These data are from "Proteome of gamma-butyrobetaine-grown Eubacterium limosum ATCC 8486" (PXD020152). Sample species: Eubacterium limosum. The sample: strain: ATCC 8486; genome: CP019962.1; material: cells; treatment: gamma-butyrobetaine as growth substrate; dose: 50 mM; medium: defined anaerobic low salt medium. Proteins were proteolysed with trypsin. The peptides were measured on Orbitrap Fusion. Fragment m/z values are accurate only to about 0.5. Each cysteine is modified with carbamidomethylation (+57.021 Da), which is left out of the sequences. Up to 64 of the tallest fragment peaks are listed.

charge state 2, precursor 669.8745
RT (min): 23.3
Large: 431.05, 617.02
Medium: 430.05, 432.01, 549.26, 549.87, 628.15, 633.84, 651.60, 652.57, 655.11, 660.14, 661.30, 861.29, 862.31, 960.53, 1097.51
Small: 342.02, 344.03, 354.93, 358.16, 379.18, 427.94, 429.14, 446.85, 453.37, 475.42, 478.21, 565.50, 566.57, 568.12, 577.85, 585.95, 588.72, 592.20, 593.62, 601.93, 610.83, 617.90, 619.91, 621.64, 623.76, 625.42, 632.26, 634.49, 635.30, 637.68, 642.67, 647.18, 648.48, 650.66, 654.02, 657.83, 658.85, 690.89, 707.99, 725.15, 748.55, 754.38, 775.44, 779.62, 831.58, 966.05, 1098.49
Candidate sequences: {"IQHVIAISGGESK": 0.99}
Molecular formula: C58H99N17O19 | Calculated monoisotopic mass: 1337.7303 Da | Share of listed intensity explained: 17% | Bond coverage: 4 of 12 | Neutral mass: 1337.734 Da | Residues the ladder does not order: I1-Q2, I5-I7, S8-K13
What each peak is:
b3	379.18
y9²⁺	431.05
b4	478.21
y11²⁺	549.26
b7	775.44
y9	861.29
y10	960.53
y11	1097.51
y11 M+1	1098.49